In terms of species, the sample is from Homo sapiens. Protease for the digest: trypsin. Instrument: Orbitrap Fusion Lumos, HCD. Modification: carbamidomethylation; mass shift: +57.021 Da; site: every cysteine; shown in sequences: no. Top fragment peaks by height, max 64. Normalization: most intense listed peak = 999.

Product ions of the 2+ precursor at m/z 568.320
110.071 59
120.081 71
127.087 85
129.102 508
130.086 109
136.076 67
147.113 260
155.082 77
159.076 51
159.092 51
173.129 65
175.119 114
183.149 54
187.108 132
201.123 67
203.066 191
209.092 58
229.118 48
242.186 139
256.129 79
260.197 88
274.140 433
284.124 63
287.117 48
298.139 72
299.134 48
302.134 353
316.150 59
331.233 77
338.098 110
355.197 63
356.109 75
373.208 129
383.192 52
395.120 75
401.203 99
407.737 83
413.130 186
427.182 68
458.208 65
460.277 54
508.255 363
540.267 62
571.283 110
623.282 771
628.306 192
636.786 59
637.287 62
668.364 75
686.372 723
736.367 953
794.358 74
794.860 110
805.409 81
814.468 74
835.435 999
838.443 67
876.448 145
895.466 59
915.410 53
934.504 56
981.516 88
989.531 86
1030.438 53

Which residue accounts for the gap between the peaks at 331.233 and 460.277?
The interval measures 129.044 and matches glutamate (E), residue mass 129.043.

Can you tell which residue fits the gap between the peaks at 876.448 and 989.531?
It works out to 113.083, which fits leucine or isoleucine (L/I) (residue mass 113.084).

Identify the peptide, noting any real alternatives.
(-17.03)-QPIKPEEALK - 99%

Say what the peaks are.
mz,ion
129.102,y1-H2O+
130.086,y1-NH3+
147.113,y1+
209.092,b2+
242.186,y2-H2O+
260.197,y2+
331.233,y3+
407.737,y7++
460.277,y4+
668.364,y6-H2O+
686.372,y6+
805.409,b7+
814.468,y7+
876.448,b8+
989.531,b9+

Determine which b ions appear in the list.
b2, b7, b8 and b9.

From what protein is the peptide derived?
Xylosyltransferase 1 (XYLT1, Q86Y38), residues 848 to 857.

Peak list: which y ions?
y1, y2, y3, y4, y6 and y7.

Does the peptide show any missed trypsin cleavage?
The peptide contains none.